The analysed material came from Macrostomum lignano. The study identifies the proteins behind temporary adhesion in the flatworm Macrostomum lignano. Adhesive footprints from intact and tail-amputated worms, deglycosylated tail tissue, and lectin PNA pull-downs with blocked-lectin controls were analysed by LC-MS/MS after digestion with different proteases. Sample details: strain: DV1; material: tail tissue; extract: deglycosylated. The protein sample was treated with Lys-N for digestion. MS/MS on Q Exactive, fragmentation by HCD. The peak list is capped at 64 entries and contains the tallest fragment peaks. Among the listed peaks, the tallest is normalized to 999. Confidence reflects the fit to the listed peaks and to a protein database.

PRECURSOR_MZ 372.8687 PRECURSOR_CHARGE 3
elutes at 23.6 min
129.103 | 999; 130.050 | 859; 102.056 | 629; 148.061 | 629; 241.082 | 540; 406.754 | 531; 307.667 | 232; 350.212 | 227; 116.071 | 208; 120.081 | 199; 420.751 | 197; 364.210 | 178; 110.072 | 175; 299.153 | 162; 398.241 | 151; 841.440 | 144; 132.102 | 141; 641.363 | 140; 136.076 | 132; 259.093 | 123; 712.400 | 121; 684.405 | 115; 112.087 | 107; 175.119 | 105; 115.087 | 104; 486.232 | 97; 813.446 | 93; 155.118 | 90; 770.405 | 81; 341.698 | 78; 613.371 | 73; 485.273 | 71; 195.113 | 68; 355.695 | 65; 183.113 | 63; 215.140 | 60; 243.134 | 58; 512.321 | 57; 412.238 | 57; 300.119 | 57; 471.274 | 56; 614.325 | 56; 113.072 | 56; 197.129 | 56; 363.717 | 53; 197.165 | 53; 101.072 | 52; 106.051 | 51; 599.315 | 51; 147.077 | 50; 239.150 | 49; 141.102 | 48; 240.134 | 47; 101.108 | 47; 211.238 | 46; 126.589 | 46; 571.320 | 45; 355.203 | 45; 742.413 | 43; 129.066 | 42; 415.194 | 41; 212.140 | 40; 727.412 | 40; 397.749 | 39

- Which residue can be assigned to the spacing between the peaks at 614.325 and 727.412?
  A difference of 113.087 is observed; it matches leucine or isoleucine (L/I), residue mass 113.084.

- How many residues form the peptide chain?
  9 residues long.

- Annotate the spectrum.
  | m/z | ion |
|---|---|
| 148.061 | y1 +E |
| 614.325 | b5 |
| 307.667 | b5^2+ |
| 727.412 | b6 +L |
| 364.210 | b6^2+ |
| 420.751 | b7^2+ +L |
| 485.273 | b8^2+ +E |
| 130.050 | y1-H2O |
| 259.093 | y2-H2O |
| 641.363 | y5-H2O |
| 770.405 | y6-H2O |
| 183.113 | b2-NH3 |
| 299.153 | b5-NH3^2+ |
| 355.203 | b6-H2O^2+ |
| 355.695 | b6-NH3^2+ |
| 412.238 | b7-NH3^2+ |
| 101.108 | a1 |
| 415.194 | EER internal |
| 486.232 | AEER internal |
| 512.321 | ERLL internal |
| 102.056 | immonium E |
| 112.087 | immonium R-NH3 |

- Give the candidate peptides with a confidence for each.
  KAEERLLEE (prob. 99%)

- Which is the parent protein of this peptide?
  Tropomyosin (A0A1I8HY95), residues 330 to 338.

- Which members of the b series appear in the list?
  b5, b6, b7 and b8.

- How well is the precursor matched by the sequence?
  Referenced to the computed m/z of 372.8680, the error is +1.8 ppm.